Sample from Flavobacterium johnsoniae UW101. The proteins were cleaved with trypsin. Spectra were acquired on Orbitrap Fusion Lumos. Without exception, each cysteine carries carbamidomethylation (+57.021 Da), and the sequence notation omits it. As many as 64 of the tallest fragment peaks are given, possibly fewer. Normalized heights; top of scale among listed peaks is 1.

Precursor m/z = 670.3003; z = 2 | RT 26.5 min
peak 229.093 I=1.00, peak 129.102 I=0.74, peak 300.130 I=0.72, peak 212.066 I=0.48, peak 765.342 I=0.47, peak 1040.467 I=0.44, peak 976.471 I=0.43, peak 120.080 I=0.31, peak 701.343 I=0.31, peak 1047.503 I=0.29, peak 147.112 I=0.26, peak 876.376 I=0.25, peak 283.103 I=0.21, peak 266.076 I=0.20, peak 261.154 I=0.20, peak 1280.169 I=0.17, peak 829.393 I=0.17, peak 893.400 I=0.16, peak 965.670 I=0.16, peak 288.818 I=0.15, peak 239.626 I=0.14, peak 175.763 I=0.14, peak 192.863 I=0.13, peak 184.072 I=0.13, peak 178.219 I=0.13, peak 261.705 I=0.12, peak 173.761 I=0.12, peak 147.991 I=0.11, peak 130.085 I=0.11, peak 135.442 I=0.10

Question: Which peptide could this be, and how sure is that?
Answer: NNAFQM(ox)EDLNK
Confidence: high
Competing matches: none

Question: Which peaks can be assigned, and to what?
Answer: 147.112 -> y1, 261.154 -> y2, 765.342 -> y6, 893.400 -> y7, 1040.467 -> y8, 229.093 -> b2, 300.130 -> b3, 129.102 -> y1-H2O, 130.085 -> y1-NH3, 701.343 -> y6-CH4SO, 876.376 -> y7-NH3, 976.471 -> y8-CH4SO, 1047.503 -> y9-CH4SO, 212.066 -> b2-NH3, 283.103 -> b3-NH3, 120.080 -> imm. F

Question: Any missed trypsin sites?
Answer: Missed sites: 0.

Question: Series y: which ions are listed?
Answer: y1, y2, y6, y7 and y8.

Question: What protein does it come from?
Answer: ECF subfamily RNA polymerase sigma-24 subunit (Fjoh_2752, A5FG87), residues 91 to 101.